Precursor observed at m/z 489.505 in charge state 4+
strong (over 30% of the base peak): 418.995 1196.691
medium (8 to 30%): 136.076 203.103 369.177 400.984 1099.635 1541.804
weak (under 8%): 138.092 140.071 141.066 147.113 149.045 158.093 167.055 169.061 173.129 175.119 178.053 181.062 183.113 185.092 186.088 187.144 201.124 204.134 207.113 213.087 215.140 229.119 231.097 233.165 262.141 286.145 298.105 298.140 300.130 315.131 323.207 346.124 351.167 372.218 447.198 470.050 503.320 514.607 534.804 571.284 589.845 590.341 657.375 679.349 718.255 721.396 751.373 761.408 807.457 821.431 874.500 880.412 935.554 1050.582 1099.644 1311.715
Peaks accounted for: y1 = 147.113 | a2 = 158.093 | b2-NH3 = 169.061 | VT-CO internal = 173.129 | VT-H2O internal = 183.113 | DP-CO internal = 185.092 | b2 = 186.088 | VT internal = 201.124 | TE-CO internal = 203.103 | DP internal = 213.087 | EV internal = 229.119 | TE internal = 231.097 | y2 = 262.141 | b3-NH3 = 298.105 | b3 = 315.131 | PPK internal = 323.207 | TED internal = 346.124 | y4 = 503.320 | y13+++ = 514.607 | y10-H2O++ = 589.845 | y10-NH3++ = 590.341 | y6 = 761.408 | y7 = 874.500 | y9 = 1099.635 | y10 = 1196.691 | y11 = 1311.715 | y13 = 1541.804
Best match: ANEVTEDPPKIEELKDK (prob. 99%)
Modified residues: none | Formula: C84H139N21O32 | Calculated mass: 1953.9895 Da | Share of listed intensity explained: 51% | Neutral mass: 1953.991 Da | Order not fixed by the main ion series: A1-N2, T5-E6, P9-K10, L14-K15

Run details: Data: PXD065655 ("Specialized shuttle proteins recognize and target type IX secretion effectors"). Sample origin: Flavobacterium johnsoniae. Experimental condition: strain: CJ1827 (streptomycin-resistant derivative of ATCC 17061); material: cell lysate; medium: Casitone Yeast Extract (CYE); extract: anti-GFP co-immunoprecipitation after DSSO cross-linking. enzyme=trypsin. The spectra were recorded on Q Exactive Plus. The peak lists were processed by MaxQuant, which moves fragments of known charge to their 1+ m/z.